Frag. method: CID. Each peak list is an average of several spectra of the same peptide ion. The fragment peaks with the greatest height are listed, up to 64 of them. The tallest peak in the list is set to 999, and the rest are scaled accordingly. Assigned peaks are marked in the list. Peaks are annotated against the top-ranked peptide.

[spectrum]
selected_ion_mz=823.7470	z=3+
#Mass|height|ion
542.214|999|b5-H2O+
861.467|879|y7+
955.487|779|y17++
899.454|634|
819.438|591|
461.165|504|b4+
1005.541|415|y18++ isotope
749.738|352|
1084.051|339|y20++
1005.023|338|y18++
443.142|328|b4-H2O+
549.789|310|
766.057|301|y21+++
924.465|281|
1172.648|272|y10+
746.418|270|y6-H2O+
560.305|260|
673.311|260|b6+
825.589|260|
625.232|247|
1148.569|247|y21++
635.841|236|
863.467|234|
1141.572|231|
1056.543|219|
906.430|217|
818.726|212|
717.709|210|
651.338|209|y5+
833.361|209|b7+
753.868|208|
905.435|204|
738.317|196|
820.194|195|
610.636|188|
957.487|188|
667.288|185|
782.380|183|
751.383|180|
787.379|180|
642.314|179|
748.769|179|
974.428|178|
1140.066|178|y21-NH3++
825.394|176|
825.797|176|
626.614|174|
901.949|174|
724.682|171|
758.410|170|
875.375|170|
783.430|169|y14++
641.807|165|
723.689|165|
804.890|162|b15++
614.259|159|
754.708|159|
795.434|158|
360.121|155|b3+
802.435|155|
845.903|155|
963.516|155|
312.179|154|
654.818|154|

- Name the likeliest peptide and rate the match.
  1. [Acetyl]-MEGTVLC[Carbamidomethyl]AANHAPLTPISFLER (0.99)